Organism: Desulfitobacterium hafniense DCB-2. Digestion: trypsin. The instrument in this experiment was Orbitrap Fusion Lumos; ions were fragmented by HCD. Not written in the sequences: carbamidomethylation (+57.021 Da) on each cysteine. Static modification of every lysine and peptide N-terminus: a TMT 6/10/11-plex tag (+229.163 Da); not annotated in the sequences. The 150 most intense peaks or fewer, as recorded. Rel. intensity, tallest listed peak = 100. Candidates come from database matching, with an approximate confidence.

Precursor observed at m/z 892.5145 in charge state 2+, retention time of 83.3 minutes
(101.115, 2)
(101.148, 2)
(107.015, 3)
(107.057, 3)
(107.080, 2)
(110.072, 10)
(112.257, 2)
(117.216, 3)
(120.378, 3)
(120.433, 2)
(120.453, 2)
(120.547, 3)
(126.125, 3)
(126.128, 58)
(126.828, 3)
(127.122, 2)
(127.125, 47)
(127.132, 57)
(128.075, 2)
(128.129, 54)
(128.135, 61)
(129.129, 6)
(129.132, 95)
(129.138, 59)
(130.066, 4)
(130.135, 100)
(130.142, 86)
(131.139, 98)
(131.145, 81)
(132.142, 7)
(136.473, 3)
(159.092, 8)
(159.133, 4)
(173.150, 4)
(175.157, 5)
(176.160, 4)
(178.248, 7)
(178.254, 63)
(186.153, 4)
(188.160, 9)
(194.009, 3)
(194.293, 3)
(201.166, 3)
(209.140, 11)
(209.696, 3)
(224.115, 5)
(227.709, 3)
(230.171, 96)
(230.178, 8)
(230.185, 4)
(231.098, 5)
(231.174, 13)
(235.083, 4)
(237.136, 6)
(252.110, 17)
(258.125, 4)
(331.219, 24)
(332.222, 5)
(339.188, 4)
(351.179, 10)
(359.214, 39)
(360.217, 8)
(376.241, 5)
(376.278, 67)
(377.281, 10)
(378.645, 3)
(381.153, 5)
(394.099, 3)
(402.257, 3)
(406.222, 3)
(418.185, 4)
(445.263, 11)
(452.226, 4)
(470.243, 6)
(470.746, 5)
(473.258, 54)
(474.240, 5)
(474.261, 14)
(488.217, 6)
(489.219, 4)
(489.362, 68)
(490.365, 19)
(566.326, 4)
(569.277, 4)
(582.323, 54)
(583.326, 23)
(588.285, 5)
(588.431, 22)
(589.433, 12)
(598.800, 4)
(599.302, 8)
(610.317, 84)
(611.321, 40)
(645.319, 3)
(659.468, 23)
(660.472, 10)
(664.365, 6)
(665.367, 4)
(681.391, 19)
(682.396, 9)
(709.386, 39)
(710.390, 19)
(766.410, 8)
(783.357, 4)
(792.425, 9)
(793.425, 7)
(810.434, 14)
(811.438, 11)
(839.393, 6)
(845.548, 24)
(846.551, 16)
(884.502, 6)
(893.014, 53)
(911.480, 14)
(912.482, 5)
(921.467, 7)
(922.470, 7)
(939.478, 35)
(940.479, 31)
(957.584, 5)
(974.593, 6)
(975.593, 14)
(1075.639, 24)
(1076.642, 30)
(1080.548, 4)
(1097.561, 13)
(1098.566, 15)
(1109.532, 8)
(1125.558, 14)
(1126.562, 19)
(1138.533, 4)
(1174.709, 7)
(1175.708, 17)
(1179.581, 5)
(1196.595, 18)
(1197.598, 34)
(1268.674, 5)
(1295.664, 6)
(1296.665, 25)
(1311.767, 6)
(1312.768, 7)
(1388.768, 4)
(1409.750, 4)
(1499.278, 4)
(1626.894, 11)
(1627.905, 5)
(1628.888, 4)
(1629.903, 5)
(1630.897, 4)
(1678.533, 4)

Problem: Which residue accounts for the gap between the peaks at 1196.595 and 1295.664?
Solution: The distance between the peaks is 99.069, which fits the residue mass of valine (V), 99.068.

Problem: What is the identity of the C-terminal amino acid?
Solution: Lysine, symbol K.

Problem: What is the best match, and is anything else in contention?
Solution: ENHVTEWAVLK
Match confidence: 0.99

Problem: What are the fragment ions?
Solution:
- immonium H, 110.07
- reporter ion, 126.13
- reporter ion, 126.13
- reporter ion, 127.12
- reporter ion, 127.13
- reporter ion, 127.13
- reporter ion, 128.13
- reporter ion, 128.14
- reporter ion, 129.13
- reporter ion, 129.13
- reporter ion, 129.14
- reporter ion, 130.14
- reporter ion, 130.14
- reporter ion, 131.14
- reporter ion, 131.15
- reporter ion 13C, 132.14
- immonium W, 159.09
- int HV-CO, 209.14
- int NH-CO, 224.12
- cleaved tag, 230.17
- int TE, 231.10
- int HV, 237.14
- int NH, 252.11
- int WA, 258.13
- a1, 331.22
- a1 13C, 332.22
- int NHV, 351.18
- b1, 359.21
- b1 13C, 360.22
- y1, 376.28
- y1 13C, 377.28
- a2, 445.26
- int NHVT, 452.23
- b6++, 470.24
- b6++ 13C, 470.75
- b2, 473.26
- b2 13C, 474.26
- int TEWA, 488.22
- int TEWA 13C, 489.22
- y2, 489.36
- y2 13C, 490.37
- a3, 582.32
- a3 13C, 583.33
- y3, 588.43
- y3 13C, 589.43
- b8++, 598.80
- b3, 610.32
- b3 13C, 611.32
- y4, 659.47
- y4 13C, 660.47
- a4, 681.39
- a4 13C, 682.40
- b4, 709.39
- b4 13C, 710.39
- b5-H2O, 792.43
- b5-H2O 13C, 793.43
- b5, 810.43
- b5 13C, 811.44
- y5, 845.55
- y5 13C, 846.55
- a6, 911.48
- a6 13C, 912.48
- b6-H2O, 921.47
- b6-H2O 13C, 922.47
- b6, 939.48
- b6 13C, 940.48
- y6, 974.59
- y7, 1075.64
- y7 13C, 1076.64
- a7, 1097.56
- a7 13C, 1098.57
- b7, 1125.56
- b7 13C, 1126.56
- y8, 1174.71
- b8, 1196.60
- b9, 1295.66
- y9, 1311.77
- y9 13C, 1312.77

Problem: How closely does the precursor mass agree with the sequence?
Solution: That is an error of +6.2 ppm, since the calculated m/z is 892.5090.